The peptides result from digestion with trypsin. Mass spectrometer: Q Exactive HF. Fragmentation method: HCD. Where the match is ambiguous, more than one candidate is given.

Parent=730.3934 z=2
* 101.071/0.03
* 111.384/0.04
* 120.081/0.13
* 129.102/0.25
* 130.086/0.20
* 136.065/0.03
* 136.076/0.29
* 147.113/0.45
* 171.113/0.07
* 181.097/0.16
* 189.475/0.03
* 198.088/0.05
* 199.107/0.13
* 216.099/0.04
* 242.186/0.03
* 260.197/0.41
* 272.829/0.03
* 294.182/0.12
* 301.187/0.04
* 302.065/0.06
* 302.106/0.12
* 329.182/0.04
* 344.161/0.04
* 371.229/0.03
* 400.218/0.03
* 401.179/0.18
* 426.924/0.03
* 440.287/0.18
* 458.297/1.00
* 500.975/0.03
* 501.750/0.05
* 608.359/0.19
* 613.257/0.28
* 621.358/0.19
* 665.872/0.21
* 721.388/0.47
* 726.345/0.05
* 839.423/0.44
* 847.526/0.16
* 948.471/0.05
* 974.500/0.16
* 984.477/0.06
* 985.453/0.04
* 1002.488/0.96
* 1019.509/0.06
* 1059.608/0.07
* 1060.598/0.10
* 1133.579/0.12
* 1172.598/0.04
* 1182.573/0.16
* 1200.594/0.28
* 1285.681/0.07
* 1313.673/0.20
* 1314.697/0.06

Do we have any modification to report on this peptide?
The answer is no.

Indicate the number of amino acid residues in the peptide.
Peptide length = 12 residues.

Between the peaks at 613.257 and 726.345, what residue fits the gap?
Spacing 113.088 -> leucine or isoleucine (L/I), residue mass 113.084.

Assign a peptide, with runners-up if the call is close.
EDRPDLLYPTLK [confident]

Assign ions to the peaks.
129.102: y1-H2O | 130.086: y1-NH3 | 136.076: immonium Y | 147.113: y1 | 171.113: int(PT-CO) | 181.097: int(PT-H2O) | 199.107: int(PT) | 242.186: y2-H2O | 260.197: y2 | 401.179: b3 | 440.287: y4-H2O | 458.297: y4 | 501.750: b8²⁺ | 608.359: y10²⁺ | 613.257: b5 | 621.358: y5 | 665.872: y11²⁺ | 721.388: precursor-H2O²⁺ | 726.345: b6 | 839.423: b7 | 847.526: y7 | 974.500: a8 | 984.477: b8-H2O | 985.453: b8-NH3 | 1002.488: b8 | 1059.608: y9 | 1172.598: a10 | 1182.573: b10-H2O | 1200.594: b10 | 1285.681: a11 | 1313.673: b11

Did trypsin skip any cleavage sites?
No, none.